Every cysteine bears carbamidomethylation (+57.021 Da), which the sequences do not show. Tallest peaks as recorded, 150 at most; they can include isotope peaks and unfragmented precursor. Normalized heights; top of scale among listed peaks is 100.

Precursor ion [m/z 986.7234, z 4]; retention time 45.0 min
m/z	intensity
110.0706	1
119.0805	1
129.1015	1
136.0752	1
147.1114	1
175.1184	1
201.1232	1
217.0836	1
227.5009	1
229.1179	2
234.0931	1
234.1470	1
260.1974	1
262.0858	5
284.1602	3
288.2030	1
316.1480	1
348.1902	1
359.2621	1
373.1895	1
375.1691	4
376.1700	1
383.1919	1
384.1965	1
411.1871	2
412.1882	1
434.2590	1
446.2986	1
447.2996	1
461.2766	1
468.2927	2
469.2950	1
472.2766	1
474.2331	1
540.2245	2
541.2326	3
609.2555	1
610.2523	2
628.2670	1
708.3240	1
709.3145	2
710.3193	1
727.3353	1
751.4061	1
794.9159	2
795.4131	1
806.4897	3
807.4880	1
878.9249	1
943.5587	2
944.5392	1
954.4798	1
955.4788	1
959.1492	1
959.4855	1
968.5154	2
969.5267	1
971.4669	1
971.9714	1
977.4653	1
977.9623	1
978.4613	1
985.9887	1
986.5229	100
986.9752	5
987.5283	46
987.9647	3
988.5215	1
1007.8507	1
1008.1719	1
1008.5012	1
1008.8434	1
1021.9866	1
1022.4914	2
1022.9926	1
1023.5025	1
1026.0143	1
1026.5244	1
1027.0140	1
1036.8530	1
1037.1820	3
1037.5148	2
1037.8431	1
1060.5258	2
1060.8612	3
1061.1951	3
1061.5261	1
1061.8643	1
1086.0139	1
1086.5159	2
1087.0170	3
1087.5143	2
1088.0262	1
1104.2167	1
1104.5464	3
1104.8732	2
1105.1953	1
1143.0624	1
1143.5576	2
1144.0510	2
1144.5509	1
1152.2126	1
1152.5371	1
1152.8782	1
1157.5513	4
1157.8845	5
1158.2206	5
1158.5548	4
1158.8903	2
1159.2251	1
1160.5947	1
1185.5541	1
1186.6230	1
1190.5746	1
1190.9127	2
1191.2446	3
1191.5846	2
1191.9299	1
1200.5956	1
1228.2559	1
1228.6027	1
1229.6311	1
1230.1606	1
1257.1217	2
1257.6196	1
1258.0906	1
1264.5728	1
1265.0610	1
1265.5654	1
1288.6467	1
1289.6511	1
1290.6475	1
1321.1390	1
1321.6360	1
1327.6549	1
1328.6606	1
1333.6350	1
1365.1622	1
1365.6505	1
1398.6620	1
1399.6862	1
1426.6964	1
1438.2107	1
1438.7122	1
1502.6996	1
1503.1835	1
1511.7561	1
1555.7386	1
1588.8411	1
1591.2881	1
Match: TCLVCMASFCQEHLRPHLDSPAFQDHPLQPPVR
Probability: 99%
Mods: only the fixed ones | Molecular formula: C171H263N51O49S4 | Mass error: +2.7 ppm | Share of listed intensity explained: 24% | Bonds covered: 15 of 32 | Stretches of unproven order: T1-C2, F9-R15, P16-D19, P21-F23, Q24-D25, P27-Q29, P30-V32
Ions assigned: {"110.0706": "immonium H", "175.1184": "y1", "234.0931": "a2", "262.0858": "b2", "316.1480": "LDS internal", "373.1895": "CLV internal", "375.1691": "b3", "376.1700": "b3 isotope", "468.2927": "y4", "469.2950": "y4 isotope", "472.2766": "y8++", "474.2331": "b4", "751.4061": "y13++", "794.9159": "y14++", "795.4131": "y14++ isotope", "806.4897": "y7", "807.4880": "y7 isotope", "943.5587": "y8", "1007.8507": "y25+++", "1026.0143": "y18++", "1026.5244": "y18++ isotope", "1036.8530": "y26+++", "1037.1820": "y26+++ isotope", "1037.5148": "y26+++ 2nd isotope", "1037.8431": "y26+++ 3rd isotope", "1060.5258": "y27+++", "1060.8612": "y27+++ isotope", "1061.1951": "y27+++ 2nd isotope", "1061.5261": "y27+++ 3rd isotope", "1104.2167": "y28+++", "1104.5464": "y28+++ isotope", "1104.8732": "y28+++ 2nd isotope", "1157.5513": "y29+++", "1157.8845": "y29+++ isotope", "1158.2206": "y29+++ 2nd isotope", "1158.5548": "y29+++ 3rd isotope", "1186.6230": "y10", "1190.5746": "y30+++", "1190.9127": "y30+++ isotope", "1191.2446": "y30+++ 2nd isotope", "1191.5846": "y30+++ 3rd isotope", "1228.2559": "y31+++", "1588.8411": "y14"}

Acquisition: Sampled organism(s): Bos taurus. The sample: strain: Holstein; material: rumen epithelium. The proteins underwent trypsin digestion. The fragmentation method was HCD, and the measurements were made on Q Exactive HF.